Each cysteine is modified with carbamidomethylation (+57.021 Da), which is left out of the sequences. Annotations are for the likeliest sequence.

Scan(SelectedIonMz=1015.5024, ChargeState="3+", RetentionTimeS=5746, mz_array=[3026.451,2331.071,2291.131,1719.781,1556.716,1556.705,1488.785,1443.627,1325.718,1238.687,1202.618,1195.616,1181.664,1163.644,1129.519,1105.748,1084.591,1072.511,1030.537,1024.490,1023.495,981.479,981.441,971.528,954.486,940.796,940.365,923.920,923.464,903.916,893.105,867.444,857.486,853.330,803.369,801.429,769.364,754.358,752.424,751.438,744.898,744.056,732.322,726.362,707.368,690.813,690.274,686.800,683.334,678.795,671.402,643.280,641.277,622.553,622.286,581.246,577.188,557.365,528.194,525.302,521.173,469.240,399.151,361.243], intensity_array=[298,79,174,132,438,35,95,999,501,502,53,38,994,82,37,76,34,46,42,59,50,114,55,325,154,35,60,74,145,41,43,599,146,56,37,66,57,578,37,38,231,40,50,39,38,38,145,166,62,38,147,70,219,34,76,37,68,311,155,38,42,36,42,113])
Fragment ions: 361.243 y3+, 557.365 y5+, 671.402 y6+, 857.486 y7+, 971.528 y8+, 1181.664 y10+, 1238.687 y11+, 1325.718 y12+, 1488.785 y13+, 744.898 y13++, 801.429 y14++, 2291.131 y21+, 1202.618 y22++, 399.151 b4+, 528.194 b5+, 641.277 b6+, 754.358 b7+, 867.444 b8+, 981.479 b10+, 1443.627 b14+, 1556.716 b15+, 1719.781 b16+, 1163.644 y10-H2O+, 1023.495 y18-H2O++, 726.362 a7+
Best hit: DPEGELLLGGM(ox)DEALYSGPINWNPVTLK (98%)
Mods: oxidation on M11
Molecular formula: C136H210N32O45S
Mass error: +0.2 ppm
Observed mass: 3043.485 Da
Order taken from the database: D1-G4, M11-A14, P19-I20, P24-V25, T26-K28

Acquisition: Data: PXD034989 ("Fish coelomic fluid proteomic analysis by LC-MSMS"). Protease: trypsin. For these measurements the instrument was timsTOF Pro.